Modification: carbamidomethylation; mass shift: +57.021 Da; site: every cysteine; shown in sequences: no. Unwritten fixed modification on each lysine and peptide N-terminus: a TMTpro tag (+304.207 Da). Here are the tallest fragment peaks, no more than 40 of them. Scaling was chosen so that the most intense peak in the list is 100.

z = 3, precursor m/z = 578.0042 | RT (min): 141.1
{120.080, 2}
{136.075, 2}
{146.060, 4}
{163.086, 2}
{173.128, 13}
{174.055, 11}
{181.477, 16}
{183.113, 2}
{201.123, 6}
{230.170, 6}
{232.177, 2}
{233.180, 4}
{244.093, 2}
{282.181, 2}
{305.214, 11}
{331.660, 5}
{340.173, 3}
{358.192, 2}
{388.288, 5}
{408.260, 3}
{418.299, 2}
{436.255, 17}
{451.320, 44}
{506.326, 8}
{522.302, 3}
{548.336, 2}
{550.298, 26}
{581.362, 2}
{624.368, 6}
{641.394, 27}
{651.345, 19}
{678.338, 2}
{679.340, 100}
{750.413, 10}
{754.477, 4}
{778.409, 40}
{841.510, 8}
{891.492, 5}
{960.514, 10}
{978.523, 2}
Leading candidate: MNEVISLW[Trp->Kynurenin]K
Est. probability: 0.90
Mods: oxidation to kynurenine on W8
Precursor error: +1.2 ppm
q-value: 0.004
Neutral mass: 1730.991 Da
Order not fixed by the main ion series: none
Peak identities:
679.340	b3
451.320	y1
778.409	b4
641.394	y2
550.298	b2
651.345	a3
436.255	b1
173.128	internal-IS-28
305.214	intact tag
960.514	b6-18
750.413	a4
841.510	y4
624.368	y2-17
201.123	internal-IS
891.492	b5
754.477	y3
408.260	a1
522.302	a2
978.523	b6
244.093	internal-NE
183.113	internal-IS-18

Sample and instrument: The study covers Homo sapiens and Mus musculus. Conditions of this sample: run type: fraction series; material: hippocampus; tmt channels: wild type and Crbn knockout mice (4 each); fraction: 7. Enzyme: trypsin. Instrument used: Orbitrap Eclipse. Fragmentation used: HCD.